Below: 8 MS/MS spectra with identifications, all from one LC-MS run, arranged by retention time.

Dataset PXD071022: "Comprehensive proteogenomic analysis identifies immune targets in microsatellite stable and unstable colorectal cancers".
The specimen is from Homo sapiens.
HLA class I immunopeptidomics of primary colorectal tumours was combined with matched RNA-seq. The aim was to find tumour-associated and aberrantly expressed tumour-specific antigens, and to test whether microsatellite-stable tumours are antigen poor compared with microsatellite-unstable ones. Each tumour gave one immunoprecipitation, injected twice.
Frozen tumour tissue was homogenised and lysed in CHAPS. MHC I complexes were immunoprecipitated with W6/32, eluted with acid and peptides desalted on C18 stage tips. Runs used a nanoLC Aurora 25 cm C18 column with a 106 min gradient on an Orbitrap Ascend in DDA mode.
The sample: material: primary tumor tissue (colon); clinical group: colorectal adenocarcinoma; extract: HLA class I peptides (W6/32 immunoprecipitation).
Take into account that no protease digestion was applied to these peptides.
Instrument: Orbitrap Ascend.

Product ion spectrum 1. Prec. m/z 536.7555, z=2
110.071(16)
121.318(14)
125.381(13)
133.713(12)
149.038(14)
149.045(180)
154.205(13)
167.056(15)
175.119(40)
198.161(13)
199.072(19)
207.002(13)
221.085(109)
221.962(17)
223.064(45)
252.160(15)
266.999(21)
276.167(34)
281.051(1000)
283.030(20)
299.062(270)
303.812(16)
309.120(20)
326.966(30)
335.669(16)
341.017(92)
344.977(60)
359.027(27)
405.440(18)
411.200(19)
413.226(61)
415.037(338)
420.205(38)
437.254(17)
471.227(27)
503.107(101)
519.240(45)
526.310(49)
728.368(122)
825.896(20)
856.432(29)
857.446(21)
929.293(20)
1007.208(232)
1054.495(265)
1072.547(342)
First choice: ESQSDIHTR
Chance of being right: 90%
Competing matches: nothing close
Mods: none | Explained intensity: 10% | Cleavages seen: 6 of 8
Peaks accounted for: imm. H = 110.07 | y1+ = 175.12 | b2-H2O+ = 199.07 | y2+ = 276.17 | y3+ = 413.23 | y7-NH3++ = 420.21 | y4+ = 526.31 | y6+ = 728.37 | y7+ = 856.43

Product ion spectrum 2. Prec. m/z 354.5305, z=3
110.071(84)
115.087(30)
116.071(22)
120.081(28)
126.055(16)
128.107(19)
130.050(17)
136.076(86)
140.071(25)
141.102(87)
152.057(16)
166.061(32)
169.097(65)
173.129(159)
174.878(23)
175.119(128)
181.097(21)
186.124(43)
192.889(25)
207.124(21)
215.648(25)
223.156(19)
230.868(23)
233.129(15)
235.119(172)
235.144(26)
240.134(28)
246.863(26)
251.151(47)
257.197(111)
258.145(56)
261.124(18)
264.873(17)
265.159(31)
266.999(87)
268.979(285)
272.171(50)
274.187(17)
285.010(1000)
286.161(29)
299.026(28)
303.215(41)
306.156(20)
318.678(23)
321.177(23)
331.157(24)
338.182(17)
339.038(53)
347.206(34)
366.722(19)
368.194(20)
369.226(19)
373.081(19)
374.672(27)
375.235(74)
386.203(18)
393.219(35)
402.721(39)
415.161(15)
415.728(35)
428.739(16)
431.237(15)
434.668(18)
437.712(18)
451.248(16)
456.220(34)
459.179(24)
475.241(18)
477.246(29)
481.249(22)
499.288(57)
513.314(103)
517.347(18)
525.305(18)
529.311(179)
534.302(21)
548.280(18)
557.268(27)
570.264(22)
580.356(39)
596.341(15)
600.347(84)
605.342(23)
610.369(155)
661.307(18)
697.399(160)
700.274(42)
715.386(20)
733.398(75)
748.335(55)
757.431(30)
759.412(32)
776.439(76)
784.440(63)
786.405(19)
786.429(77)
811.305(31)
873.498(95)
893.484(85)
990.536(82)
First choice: APHLEKQPAA
Chance of being right: 90%
Competing matches: nothing close
Mods: none | Explained intensity: 12% | Cleavages seen: 7 of 9
Peaks accounted for: imm. H = 110.07 | a2+ = 141.10 | b2+ = 169.10 | y3-H2O+ = 240.13 | y3+ = 258.15 | b3+ = 306.16 | y4-H2O+ = 368.19 | y4+ = 386.20 | b7++ = 402.72 | b8++ = 451.25 | b5+ = 548.28 | b7-H2O+ = 786.43 | y8+ = 893.48 | y9+ = 990.54

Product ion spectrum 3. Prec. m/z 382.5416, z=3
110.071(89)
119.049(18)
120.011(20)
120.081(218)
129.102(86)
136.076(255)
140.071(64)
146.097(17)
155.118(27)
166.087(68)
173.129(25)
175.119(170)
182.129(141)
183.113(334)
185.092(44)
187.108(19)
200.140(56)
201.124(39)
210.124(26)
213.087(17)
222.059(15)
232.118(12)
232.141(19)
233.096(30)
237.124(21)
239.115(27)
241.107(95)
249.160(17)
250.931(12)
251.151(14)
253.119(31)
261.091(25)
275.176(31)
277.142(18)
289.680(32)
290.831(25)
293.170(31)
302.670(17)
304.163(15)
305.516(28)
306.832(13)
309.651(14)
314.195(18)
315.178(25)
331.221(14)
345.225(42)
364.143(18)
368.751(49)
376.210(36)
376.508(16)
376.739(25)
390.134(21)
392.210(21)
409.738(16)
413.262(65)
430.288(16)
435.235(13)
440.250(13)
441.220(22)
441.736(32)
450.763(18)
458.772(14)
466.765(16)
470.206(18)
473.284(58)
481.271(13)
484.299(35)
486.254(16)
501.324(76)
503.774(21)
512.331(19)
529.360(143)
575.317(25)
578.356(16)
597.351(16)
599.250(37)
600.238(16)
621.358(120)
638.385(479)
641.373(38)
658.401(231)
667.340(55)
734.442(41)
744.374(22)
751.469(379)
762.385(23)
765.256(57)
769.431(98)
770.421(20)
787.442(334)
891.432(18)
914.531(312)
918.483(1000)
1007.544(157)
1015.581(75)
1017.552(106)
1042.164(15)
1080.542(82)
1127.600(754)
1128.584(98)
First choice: QVMEEVVRR
Chance of being right: 99%
Competing matches: nothing close
Mods: none | Explained intensity: 32% | Cleavages seen: 8 of 8
Peaks accounted for: y1+ = 175.12 | a2+ = 200.14 | b2-H2O+ = 210.12 | y7+++ = 306.83 | y2-NH3+ = 314.20 | y2+ = 331.22 | int(MEE) = 390.13 | y3-NH3+ = 413.26 | y3+ = 430.29 | b4-H2O+ = 470.21 | b8++ = 486.25 | y4-NH3+ = 512.33 | y4+ = 529.36 | b5-H2O+ = 599.25 | b5-NH3+ = 600.24 | y5-NH3+ = 641.37 | y5+ = 658.40 | y6-H2O+ = 769.43 | y6-NH3+ = 770.42 | y6+ = 787.44 | y7+ = 918.48 | y8+ = 1017.55
Probably mixed in: ETYLHRIGR [z=3] - y2+ = 232.14 | y3+ = 345.23 | y4+ = 501.32 | y5+ = 638.39 | y6+ = 751.47 | y7+ = 914.53 | y8+ = 1015.58

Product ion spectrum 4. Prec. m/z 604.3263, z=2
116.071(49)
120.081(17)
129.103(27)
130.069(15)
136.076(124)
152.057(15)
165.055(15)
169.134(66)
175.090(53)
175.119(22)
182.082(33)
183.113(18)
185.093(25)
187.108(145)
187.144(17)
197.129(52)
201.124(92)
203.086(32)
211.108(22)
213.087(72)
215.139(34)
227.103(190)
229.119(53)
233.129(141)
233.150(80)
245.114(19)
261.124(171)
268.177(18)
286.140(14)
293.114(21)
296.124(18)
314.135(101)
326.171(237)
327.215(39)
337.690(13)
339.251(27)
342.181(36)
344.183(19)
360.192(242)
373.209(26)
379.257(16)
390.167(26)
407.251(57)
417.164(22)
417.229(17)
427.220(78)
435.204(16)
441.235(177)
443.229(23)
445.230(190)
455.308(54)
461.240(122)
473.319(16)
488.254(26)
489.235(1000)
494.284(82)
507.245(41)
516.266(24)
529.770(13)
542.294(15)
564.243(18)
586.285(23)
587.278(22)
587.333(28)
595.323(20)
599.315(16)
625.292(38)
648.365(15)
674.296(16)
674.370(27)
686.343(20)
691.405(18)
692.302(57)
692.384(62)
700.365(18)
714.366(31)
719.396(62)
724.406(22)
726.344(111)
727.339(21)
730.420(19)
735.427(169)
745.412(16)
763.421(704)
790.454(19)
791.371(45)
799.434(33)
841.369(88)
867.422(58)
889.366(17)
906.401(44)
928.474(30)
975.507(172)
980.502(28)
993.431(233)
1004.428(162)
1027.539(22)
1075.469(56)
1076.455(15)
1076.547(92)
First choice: RHISPTAPDTL
Chance of being right: 99%
Competing matches: nothing close
Mods: none | Explained intensity: 29% | Cleavages seen: 6 of 10
Peaks accounted for: y2-H2O+ = 215.14 | y2+ = 233.15 | int(SPT) = 286.14 | int(PDT-H2O) = 296.12 | int(PDT) = 314.14 | b6-H2O++ = 337.69 | b7-H2O++ = 373.21 | a3+ = 379.26 | b3+ = 407.25 | y4-H2O+ = 427.22 | y4+ = 445.23 | b9++ = 488.25 | b4+ = 494.28 | y5+ = 516.27 | b10-H2O++ = 529.77 | precursor-H2O++ = 595.32 | b6-H2O+ = 674.37 | b6+ = 692.38 | y7+ = 714.37 | a7+ = 735.43 | b7-H2O+ = 745.41 | b7+ = 763.42 | b9+ = 975.51 | b10+ = 1076.55
Probably mixed in: MAYDTGYTER [z=2] - y1+ = 175.12 | b2+ = 203.09 | y5+ = 625.29 | y6+ = 726.34 | y7+ = 841.37 | y8+ = 1004.43 | y9+ = 1075.47

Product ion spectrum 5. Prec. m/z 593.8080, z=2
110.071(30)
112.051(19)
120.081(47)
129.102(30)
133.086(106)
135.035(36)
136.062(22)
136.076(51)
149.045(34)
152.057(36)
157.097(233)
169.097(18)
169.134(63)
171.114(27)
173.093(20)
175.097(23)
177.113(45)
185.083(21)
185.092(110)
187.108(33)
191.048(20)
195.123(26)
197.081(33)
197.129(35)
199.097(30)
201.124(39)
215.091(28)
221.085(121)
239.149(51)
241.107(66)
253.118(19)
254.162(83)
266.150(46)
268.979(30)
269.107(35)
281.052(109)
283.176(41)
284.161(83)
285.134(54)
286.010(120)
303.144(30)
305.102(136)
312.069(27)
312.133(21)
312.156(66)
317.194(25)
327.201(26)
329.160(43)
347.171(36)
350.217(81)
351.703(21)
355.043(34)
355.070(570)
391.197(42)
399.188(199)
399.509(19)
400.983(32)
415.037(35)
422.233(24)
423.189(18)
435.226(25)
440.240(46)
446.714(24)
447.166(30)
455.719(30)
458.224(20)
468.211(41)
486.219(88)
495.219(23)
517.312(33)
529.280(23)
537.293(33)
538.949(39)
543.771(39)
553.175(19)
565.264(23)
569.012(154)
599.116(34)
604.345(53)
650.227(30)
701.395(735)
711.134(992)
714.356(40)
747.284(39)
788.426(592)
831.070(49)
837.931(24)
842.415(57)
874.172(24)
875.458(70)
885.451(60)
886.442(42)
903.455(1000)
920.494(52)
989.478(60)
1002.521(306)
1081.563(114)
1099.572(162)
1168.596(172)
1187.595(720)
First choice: SPVDSPSSLRAA
Chance of being right: 99%
Competing matches: nothing close
Mods: none | Explained intensity: 43% | Cleavages seen: 8 of 11
Peaks accounted for: a2+ = 157.10 | int(PV-CO) = 169.13 | b2+ = 185.09 | int(PV) = 197.13 | int(SL) = 201.12 | b3-H2O+ = 266.15 | b3+ = 284.16 | int(PVD) = 312.16 | y3+ = 317.19 | b4+ = 399.19 | a5+ = 458.22 | b5-H2O+ = 468.21 | b5+ = 486.22 | y5+ = 517.31 | b6-H2O+ = 565.26 | y6+ = 604.35 | y7+ = 701.40 | y8+ = 788.43 | y9-H2O+ = 885.45 | y9+ = 903.46 | y10+ = 1002.52 | y11-H2O+ = 1081.56 | y11+ = 1099.57

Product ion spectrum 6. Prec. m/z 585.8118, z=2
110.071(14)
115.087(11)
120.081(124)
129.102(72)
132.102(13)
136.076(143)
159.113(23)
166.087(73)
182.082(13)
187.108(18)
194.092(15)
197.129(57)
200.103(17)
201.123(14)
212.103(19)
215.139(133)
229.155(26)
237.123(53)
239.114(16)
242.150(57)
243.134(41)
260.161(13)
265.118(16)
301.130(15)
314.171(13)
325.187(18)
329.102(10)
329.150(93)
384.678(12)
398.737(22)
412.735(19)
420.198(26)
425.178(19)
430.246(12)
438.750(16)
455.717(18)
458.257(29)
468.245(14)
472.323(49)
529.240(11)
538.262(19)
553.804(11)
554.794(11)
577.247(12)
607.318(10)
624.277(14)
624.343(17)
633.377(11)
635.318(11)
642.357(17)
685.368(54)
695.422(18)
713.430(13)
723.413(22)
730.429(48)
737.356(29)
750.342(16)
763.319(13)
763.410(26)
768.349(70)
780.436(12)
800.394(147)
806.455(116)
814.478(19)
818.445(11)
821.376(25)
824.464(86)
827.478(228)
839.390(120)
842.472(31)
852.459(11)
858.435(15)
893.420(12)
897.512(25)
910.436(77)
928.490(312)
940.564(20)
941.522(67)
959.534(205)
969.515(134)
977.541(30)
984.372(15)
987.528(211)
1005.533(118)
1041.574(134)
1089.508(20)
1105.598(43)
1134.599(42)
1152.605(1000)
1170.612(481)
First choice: ELKDRVTYF
Chance of being right: 99%
Competing matches: nothing close
Mods: none | Explained intensity: 42% | Cleavages seen: 7 of 8
Peaks accounted for: imm. F = 120.08 | imm. Y = 136.08 | y1+ = 166.09 | a2+ = 215.14 | b2+ = 243.13 | y2+ = 329.15 | b7-H2O++ = 412.74 | b4-H2O+ = 468.25 | b5-H2O+ = 624.34 | b5+ = 642.36 | y5+ = 685.37 | b6-H2O+ = 723.41 | y6+ = 800.39 | a7+ = 814.48 | b7-H2O+ = 824.46 | b7+ = 842.47 | y7+ = 928.49 | a8+ = 977.54 | b8-H2O+ = 987.53 | b8+ = 1005.53 | y8+ = 1041.57 | precursor+ = 1170.61

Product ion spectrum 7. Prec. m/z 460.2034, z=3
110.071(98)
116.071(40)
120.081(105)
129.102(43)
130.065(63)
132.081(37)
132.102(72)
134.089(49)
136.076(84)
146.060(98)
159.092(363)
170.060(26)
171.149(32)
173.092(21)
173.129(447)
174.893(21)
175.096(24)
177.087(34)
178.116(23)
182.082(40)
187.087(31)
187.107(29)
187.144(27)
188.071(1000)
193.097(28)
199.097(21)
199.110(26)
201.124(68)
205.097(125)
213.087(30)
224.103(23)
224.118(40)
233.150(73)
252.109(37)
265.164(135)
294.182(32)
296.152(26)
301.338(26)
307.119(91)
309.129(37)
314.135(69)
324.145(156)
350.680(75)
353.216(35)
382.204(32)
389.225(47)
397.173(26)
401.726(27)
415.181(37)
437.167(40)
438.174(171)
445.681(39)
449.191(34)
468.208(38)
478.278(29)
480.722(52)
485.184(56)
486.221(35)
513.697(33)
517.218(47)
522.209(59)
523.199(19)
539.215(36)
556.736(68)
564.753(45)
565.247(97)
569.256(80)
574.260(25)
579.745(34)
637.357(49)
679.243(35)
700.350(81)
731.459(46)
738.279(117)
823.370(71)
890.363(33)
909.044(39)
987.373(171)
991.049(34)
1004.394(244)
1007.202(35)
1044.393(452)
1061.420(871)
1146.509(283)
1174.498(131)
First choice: WHDEQGHNGLW
Chance of being right: 99%
Competing matches: nothing close
Mods: none | Explained intensity: 41% | Cleavages seen: 5 of 10
Peaks accounted for: imm. H = 110.07 | imm. W = 159.09 | y1-H2O+ = 187.09 | y1+ = 205.10 | a2+ = 296.15 | int(GHN) = 309.13 | b2+ = 324.15 | b7-NH3++ = 437.17 | b7++ = 445.68 | b9-H2O++ = 522.21 | b5-NH3+ = 679.24 | b7+ = 890.36 | b8-NH3+ = 987.37 | b8+ = 1004.39 | b9-NH3+ = 1044.39 | b9+ = 1061.42 | a10+ = 1146.51 | b10+ = 1174.50

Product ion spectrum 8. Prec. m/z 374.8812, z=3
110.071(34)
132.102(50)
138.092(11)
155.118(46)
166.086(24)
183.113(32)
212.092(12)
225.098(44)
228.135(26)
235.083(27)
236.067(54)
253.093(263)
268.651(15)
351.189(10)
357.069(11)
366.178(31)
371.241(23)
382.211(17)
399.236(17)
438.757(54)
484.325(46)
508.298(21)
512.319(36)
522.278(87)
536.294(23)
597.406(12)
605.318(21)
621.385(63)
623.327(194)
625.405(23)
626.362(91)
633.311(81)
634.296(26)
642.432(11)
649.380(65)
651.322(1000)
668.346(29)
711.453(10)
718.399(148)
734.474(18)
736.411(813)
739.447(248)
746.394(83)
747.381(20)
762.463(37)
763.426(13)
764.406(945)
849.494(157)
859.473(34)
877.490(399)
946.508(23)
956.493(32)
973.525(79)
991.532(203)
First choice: DHIREILNI
Chance of being right: 99%
Competing matches: nothing close
Mods: none | Explained intensity: 83% | Cleavages seen: 7 of 8
Peaks accounted for: imm. H = 110.07 | y1+ = 132.10 | a2+ = 225.10 | y2-H2O+ = 228.14 | b2-H2O+ = 235.08 | b2+ = 253.09 | b3+ = 366.18 | int(IRE) = 399.24 | int(IREI) = 512.32 | b4+ = 522.28 | int(HIRE) = 536.29 | a5+ = 623.33 | b5-H2O+ = 633.31 | b5-NH3+ = 634.30 | b5+ = 651.32 | a6+ = 736.41 | y6-H2O+ = 739.45 | b6-H2O+ = 746.39 | b6-NH3+ = 747.38 | b6+ = 764.41 | a7+ = 849.49 | b7-H2O+ = 859.47 | b7+ = 877.49 | b8-H2O+ = 973.53 | b8+ = 991.53